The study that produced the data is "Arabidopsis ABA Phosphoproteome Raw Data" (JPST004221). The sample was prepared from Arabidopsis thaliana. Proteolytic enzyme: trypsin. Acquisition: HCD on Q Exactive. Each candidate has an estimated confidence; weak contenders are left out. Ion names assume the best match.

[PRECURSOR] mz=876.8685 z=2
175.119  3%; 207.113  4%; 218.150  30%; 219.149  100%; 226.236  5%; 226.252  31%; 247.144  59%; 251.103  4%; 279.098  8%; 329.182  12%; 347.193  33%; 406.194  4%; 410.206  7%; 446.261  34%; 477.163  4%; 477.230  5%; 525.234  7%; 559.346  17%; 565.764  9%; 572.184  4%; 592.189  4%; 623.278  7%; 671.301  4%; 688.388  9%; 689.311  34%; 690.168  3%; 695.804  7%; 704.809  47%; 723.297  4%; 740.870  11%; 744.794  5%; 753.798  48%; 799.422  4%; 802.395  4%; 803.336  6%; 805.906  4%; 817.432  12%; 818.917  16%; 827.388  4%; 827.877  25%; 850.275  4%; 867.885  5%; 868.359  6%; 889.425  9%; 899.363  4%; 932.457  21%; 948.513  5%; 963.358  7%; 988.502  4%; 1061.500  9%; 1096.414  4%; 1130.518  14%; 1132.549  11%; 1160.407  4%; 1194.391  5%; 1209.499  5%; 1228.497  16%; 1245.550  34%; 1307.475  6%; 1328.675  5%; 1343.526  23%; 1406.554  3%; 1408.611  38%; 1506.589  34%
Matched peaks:
mz,ion
218.150,y2
347.193,y3
446.261,y4
559.346,y5
688.388,y6
817.432,y7
932.457,y8
1061.500,y9
1228.497,y10
1343.526,y11
1506.589,y12
753.798,y12++
803.336,y13++
247.144,b2
410.206,b3
525.234,b4
1194.391,b9
1307.475,b10
329.182,y3-H2O
799.422,y7-H2O
1130.518,y10-H3PO4
565.764,y10-H3PO4++
1245.550,y11-H3PO4
623.278,y11-H3PO4++
1408.611,y12-H3PO4
704.809,y12-H3PO4++
744.794,y12-H2O++
723.297,b6-H3PO4
1096.414,b9-H3PO4
1209.499,b10-H3PO4
219.149,a2
827.877,p-H3PO4++
868.359,p-NH3++
251.103,internal YD-CO
279.098,internal YD
Sequence: FVYDS(+79.97)EDEEIVEAK, 99%
Chemical formula: C74H110N15O32P; Precursor error: +2.6 ppm; Backbone bonds with an ion: 12 of 13; Measured neutral mass: 1751.722 Da